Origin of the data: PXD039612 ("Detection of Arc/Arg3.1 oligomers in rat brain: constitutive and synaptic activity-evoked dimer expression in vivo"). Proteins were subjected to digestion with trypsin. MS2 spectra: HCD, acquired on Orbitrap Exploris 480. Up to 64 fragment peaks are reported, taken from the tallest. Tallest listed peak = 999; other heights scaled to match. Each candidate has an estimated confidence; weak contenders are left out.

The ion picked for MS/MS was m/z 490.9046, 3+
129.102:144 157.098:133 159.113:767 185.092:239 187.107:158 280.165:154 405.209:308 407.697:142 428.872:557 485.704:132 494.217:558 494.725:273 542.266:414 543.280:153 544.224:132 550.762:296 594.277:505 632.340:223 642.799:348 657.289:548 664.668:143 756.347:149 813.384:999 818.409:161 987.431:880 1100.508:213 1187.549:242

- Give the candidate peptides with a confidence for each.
  SVPSLC[Propionamide]GVDHTER
Conf.: 90%

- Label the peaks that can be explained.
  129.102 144 GV-CO internal
157.098 133 GV internal
159.113 767 a2
185.092 239 PS internal
187.107 158 b2
280.165 154 ?
405.209 308 y3
407.697 142 ?
428.872 557 y11+++
485.704 132 y8-NH3++
494.217 558 y8++
494.725 273 ?
542.266 414 y4
543.280 153 ?
544.224 132 ?
550.762 296 y9++
594.277 505 y10++
632.340 223 ?
642.799 348 y11++
657.289 548 y5
664.668 143 ?
756.347 149 ?
813.384 999 y7
818.409 161 ?
987.431 880 y8
1100.508 213 y9
1187.549 242 y10